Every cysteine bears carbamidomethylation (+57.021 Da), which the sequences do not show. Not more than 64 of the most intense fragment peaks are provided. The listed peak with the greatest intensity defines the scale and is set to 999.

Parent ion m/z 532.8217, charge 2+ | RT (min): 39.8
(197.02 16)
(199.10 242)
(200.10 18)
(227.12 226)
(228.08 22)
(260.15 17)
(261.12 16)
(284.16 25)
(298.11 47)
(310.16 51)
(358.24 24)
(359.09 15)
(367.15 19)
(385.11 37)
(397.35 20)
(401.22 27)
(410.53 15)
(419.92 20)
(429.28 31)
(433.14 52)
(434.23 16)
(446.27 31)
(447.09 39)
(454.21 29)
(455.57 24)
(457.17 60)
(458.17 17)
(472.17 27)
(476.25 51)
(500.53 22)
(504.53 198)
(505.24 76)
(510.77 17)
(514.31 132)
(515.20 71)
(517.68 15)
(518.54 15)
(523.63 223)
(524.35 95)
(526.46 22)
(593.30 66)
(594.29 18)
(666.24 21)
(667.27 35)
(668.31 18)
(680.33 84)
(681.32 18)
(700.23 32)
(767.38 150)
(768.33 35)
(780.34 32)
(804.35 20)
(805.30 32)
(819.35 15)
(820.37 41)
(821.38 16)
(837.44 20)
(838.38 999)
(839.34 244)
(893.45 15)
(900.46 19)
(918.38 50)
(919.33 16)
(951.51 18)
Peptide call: LIASSFSLVK
Reliability: 99%
Alternative assignments: none close
Mods: none
Precursor mass error: +1.0 ppm
Explained intensity: 64%
Bonds covered: 7 of 9
Precursor neutral mass: 1063.629 Da
Termini: one end was not made by the enzyme
Residues whose order the peaks leave open: S7-V9
Peaks accounted for: {"a2": 199.10, "b2": 227.12, "b3": 298.11, "b4": 385.11, "y4-NH3": 429.28, "y4": 446.27, "b5-H2O": 454.21, "b5": 472.17, "y9++": 476.25, "precursor-H2O++": 523.63, "y5": 593.30, "y5 iso1": 594.29, "y6": 680.33, "y6 iso1": 681.32, "y7": 767.38, "y7 iso1": 768.33, "y8-H2O": 820.37, "y8": 838.38, "y8 iso1": 839.34, "b9": 918.38, "b9 iso1": 919.33}

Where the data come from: The sample: run type: standard; material: synthetic tryptic peptide pool. Data were collected with CID fragmentation on Orbitrap Fusion ETD. MS2 resolution: low (0.5 m/z tolerance). The peptides are synthetic standards.